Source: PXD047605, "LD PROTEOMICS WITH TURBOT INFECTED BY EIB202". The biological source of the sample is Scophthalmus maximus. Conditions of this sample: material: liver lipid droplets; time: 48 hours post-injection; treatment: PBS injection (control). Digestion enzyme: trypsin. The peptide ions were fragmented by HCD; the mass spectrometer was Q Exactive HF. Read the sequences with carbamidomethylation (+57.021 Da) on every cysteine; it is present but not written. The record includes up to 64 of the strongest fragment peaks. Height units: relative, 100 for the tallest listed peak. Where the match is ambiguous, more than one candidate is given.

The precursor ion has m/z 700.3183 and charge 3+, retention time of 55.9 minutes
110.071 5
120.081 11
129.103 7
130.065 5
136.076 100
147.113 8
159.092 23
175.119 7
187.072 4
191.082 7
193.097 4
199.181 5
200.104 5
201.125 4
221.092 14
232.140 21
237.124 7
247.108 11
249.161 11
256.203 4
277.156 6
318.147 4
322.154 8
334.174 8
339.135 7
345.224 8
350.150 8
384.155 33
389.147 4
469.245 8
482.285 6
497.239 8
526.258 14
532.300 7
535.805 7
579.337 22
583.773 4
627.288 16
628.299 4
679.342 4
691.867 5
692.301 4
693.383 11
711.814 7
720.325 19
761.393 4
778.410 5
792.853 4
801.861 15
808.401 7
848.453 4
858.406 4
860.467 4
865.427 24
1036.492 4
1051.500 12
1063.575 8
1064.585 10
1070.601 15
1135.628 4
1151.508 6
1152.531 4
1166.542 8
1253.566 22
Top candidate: YGYLYWSDWGDNPHIGR
Estimated probability: 0.99
Alternative assignments: -
Mods: none
Matched intensity: 71%
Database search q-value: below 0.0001
Order taken from the database: Y1-G2
Interpreted peaks:
110.071 5 immonium H
120.081 11 n/a
129.103 7 n/a
130.065 5 n/a
136.076 100 immonium Y
147.113 8 n/a
159.092 23 immonium W
175.119 7 y1
187.072 4 n/a
191.082 7 n/a
193.097 4 a2
199.181 5 n/a
200.104 5 n/a
201.125 4 n/a
221.092 14 b2
232.140 21 y2
237.124 7 n/a
247.108 11 n/a
249.161 11 int. YL-CO
256.203 4 n/a
277.156 6 int. YL
318.147 4 n/a
322.154 8 int. YW-CO
334.174 8 int. GYL
339.135 7 n/a
345.224 8 y3
350.150 8 int. YW
384.155 33 b3
389.147 4 int. WSD
469.245 8 a4
482.285 6 y4
497.239 8 b4
526.258 14 y9²⁺
532.300 7 n/a
535.805 7 n/a
579.337 22 y5
583.773 4 y10²⁺
627.288 16 y11²⁺
628.299 4 n/a
679.342 4 n/a
691.867 5 n/a
692.301 4 n/a
693.383 11 y6
711.814 7 y12-NH3²⁺
720.325 19 y12²⁺
761.393 4 n/a
778.410 5 n/a
792.853 4 y13-H2O²⁺
801.861 15 y13²⁺
808.401 7 y7
848.453 4 n/a
858.406 4 y14²⁺
860.467 4 n/a
865.427 24 y8
1036.492 4 n/a
1051.500 12 y9
1063.575 8 n/a
1064.585 10 n/a
1070.601 15 n/a
1135.628 4 n/a
1151.508 6 n/a
1152.531 4 n/a
1166.542 8 y10
1253.566 22 y11